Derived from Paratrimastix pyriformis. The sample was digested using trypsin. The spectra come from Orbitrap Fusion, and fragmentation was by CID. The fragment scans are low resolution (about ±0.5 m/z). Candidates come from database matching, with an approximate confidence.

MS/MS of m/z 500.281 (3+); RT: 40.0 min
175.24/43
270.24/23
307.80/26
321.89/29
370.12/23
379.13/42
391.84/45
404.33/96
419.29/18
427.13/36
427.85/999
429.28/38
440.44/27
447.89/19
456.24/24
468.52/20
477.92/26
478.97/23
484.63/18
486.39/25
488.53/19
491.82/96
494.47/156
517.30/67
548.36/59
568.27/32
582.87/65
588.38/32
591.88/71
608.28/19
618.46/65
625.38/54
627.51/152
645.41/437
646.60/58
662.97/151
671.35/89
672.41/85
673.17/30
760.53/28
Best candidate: [+229.1629]-RAQGPDGAISAAR (confident, 99%)
Mods: a TMT 6/10/11-plex tag on the N-terminus | Chemical formula: C59[13C]4H108N21[15N]O20 | Calculated mass: 1497.8215 Da | Bonds covered: 8 of 12 | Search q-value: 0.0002 | From protein: Nicotinate phosphoribosyltransferase (PAPYR_260, A0ABQ8UV92) | Residues: 171-183
Assigned peaks:
y1 175.24
y4 404.33
b6^2+ 427.85
b7^2+ 456.24
b8^2+ 491.82
precursor-H2O^3+ 494.47
y5 517.30
b10-H2O^2+ 582.87
y6 588.38
b10^2+ 591.88
b4-NH3 625.38
b11^2+ 627.51
y7 645.41
y7 isotope 646.60
b12^2+ 662.97
y8 760.53